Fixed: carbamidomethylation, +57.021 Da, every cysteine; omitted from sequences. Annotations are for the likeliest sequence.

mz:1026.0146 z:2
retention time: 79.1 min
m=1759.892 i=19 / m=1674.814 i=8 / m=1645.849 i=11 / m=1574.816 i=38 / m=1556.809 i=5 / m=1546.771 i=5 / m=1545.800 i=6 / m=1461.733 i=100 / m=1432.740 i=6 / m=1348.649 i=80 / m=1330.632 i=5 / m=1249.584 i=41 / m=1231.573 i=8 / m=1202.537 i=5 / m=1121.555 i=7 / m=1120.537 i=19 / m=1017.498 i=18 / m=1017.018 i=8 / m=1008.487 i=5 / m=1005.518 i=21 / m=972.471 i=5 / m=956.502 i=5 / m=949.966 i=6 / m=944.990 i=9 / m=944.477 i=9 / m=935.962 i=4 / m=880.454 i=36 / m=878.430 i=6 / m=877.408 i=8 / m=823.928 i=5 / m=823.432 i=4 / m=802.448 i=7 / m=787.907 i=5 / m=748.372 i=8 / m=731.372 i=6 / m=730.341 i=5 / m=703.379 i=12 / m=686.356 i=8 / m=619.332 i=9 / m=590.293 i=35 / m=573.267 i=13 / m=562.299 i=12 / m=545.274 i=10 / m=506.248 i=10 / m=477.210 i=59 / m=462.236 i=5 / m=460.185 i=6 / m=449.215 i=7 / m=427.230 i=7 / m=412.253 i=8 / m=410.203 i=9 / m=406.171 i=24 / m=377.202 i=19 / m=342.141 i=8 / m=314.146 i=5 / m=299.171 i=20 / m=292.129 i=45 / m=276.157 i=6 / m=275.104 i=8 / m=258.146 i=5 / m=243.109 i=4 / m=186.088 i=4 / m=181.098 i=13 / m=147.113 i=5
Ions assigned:
- 147.113: y1
- 276.157: y2
- 377.202: y3
- 506.248: y4
- 619.332: y5
- 748.372: y6
- 877.408: y7
- 1005.518: y8
- 1120.537: y9
- 1249.584: y10
- 1348.649: y11
- 1461.733: y12
- 731.372: y12++
- 1574.816: y13
- 787.907: y13++
- 1645.849: y14
- 823.432: y14++
- 1759.892: y15
- 880.454: y15++
- 944.477: y16++
- 292.129: b2
- 406.171: b3
- 477.210: b4
- 590.293: b5
- 703.379: b6
- 802.448: b7
- 1545.800: b13
- 1674.814: b14
- 258.146: y2-H2O
- 1231.573: y10-H2O
- 1330.632: y11-H2O
- 1556.809: y13-H2O
- 935.962: y16-NH3++
- 275.104: b2-NH3
- 460.185: b4-NH3
- 573.267: b5-NH3
- 686.356: b6-NH3
- 449.215: a4
- 562.299: a5
- 1017.018: precursor-H2O++
- 1017.498: precursor-NH3++
- 186.088: int. NA
- 243.109: int. QN
- 299.171: int. NAI
- 314.146: int. QNA
- 412.253: int. NAII
- 427.230: int. QNAI
- 823.928: y14++ 13C
Top candidate: YQNAIIVEDKEELETEK
Estimated probability: 0.99
Calculated monoisotopic mass: 2050.0106 Da; Precursor mass error: +2.0 ppm; Bonds covered: 16 of 16; Protein: 5'-3' exoribonuclease 1 (XRN1, P22147); Protein's organism: Saccharomyces cerevisiae; Observed mass: 2050.015 Da; Residues whose order the peaks leave open: none

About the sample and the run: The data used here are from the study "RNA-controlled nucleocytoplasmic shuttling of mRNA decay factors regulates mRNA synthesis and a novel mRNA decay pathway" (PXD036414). In terms of species, the sample is from Saccharomyces cerevisiae. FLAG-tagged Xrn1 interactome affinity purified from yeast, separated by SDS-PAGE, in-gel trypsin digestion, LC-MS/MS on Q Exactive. Sample details: treatment: anti-FLAG pull-down (bait Xrn1-FLAG); extract: SDS-PAGE in-gel tryptic digest. The proteins had been digested by trypsin. The instrument was Q Exactive, and the fragmentation method was HCD.